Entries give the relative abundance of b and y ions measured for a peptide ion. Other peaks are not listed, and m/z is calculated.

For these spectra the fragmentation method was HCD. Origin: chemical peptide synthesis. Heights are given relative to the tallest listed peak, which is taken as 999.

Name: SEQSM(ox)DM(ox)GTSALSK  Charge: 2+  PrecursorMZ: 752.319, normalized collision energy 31
147.113	270	y1
217.082	519	b2
234.145	999	y2
345.140	340	b3
347.229	450	y3
418.266	270	y4
432.173	160	b4
505.298	430	y5
536.736	90	y10 2+
579.208	40	b5
580.252	120	y11 2+
606.346	130	y6
644.281	240	y12 2+
663.367	709	y7
694.235	70	b6
810.403	350	y8
925.430	639	y9
1072.465	330	y10
1159.497	729	y11
1287.556	80	y12

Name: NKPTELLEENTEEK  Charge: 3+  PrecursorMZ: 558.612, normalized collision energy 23
147.113	50	y1
203.103	20	y3 2+
276.155	70	y2
285.648	40	b5 2+
310.648	10	y5 2+
342.190	240	b6 2+
375.169	40	y6 2+
398.732	270	b7 2+
405.198	50	y3
439.691	130	y7 2+
463.253	190	b8 2+
496.233	270	y8 2+
506.246	80	y4
527.774	70	b9 2+
552.775	50	y9 2+
570.288	390	b5
584.796	20	b10 2+
620.289	230	y5
635.320	20	b11 2+
683.372	999	b6
699.841	20	b12 2+
716.346	100	y12 2+
749.331	460	y6
764.362	30	b13 2+
796.456	220	b7
878.374	759	y7
925.499	50	b8
991.458	140	y8

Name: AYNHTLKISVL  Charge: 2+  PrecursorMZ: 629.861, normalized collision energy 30
132.102	382	y1
231.170	588	y2
318.202	118	y3
349.151	59	b3
414.722	220	b7 2+
431.286	88	y4
455.790	632	y8 2+
471.264	543	b8 2+
486.210	661	b4
514.780	823	b9 2+
559.381	294	y5
564.314	999	b10 2+
587.257	455	b5
672.465	191	y6
700.341	749	b6
773.513	411	y7
828.436	661	b7
910.572	309	y8
941.520	558	b8
1028.552	367	b9
1127.621	44	b10

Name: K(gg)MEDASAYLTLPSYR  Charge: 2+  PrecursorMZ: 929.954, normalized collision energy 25
175.119	40	y1
338.182	10	y2
374.186	170	b2
425.214	30	y3
503.228	160	b3
522.267	999	y4
618.255	110	b4
635.351	250	y5
689.292	170	b5
736.399	290	y6
776.324	120	b6
847.361	160	b7
849.483	260	y7
1010.425	180	b8
1012.546	260	y8
1083.583	170	y9
1123.509	150	b9
1170.615	280	y10
1224.557	130	b10
1241.652	160	y11
1337.641	320	b11
1356.679	170	y12
1485.722	270	y13
1616.762	40	y14

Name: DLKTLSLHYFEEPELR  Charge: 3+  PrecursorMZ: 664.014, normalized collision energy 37
175.119	397	y1
229.118	91	b2
257.653	45	y4 2+
288.203	693	y2
322.174	11	y5 2+
357.213	57	b3
417.246	34	y3
454.764	182	b8 2+
458.261	91	b4
514.298	818	y4
536.295	57	b9 2+
571.345	34	b5
610.291	363	y9 2+
643.341	386	y5
658.377	57	b6
666.833	23	y10 2+
710.349	102	y11 2+
766.891	91	y12 2+
771.461	148	b7
772.384	454	y6
817.415	250	y13 2+
881.462	114	y14 2+
908.520	45	b8
919.452	999	y7
1082.515	851	y8
1219.574	204	y9
1332.658	45	y10
1419.690	23	y11

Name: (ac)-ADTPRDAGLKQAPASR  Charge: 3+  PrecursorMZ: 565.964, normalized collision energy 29
175.119	70	y1
215.624	120	y4 2+
229.082	70	b2
262.151	20	y2
315.172	40	y6 2+
330.130	40	b3
333.188	30	y3
379.219	250	y7 2+
430.241	969	y4
435.761	30	y8 2+
464.272	30	y9 2+
470.230	30	b9 2+
499.791	769	y10 2+
501.278	809	y5
534.278	10	b10 2+
557.304	10	y11 2+
583.283	10	b5
598.307	300	b11 2+
629.337	999	y6
633.826	240	b12 2+
683.881	120	y13 2+
698.310	420	b6
717.870	10	b14 2+
734.405	40	y14 2+
757.432	110	y7
769.348	30	b7
791.918	80	y15 2+
826.369	210	b8
939.453	589	b9
1067.548	170	b10

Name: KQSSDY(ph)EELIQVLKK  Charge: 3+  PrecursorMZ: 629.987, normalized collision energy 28
147.113	400	y1
275.208	320	y2
364.755	150	y6 2+
388.292	130	y3
421.297	260	y7 2+
459.666	80	b7 2+
487.360	350	y4
524.187	310	b8 2+
580.729	120	b9 2+
615.419	999	y5
701.300	90	b11 2+
728.503	969	y6
772.884	230	y12 2+
789.281	250	b6
816.400	699	y13 2+
841.587	460	y7
871.424	360	b14 2+
918.324	470	b7
1047.367	959	b8
1160.451	809	b9
1273.535	120	b10

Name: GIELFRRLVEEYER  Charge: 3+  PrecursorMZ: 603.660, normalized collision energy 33
171.113	428	b2
175.119	999	y1
300.155	214	b3
436.759	285	b7 2+
467.225	285	y3
547.285	357	y8 2+
596.267	285	y4
607.356	357	b10 2+
671.878	571	b11 2+
725.310	357	y5
753.409	285	b12 2+
817.930	999	b13 2+
819.934	143	y12 2+
824.378	214	y6
937.463	143	y7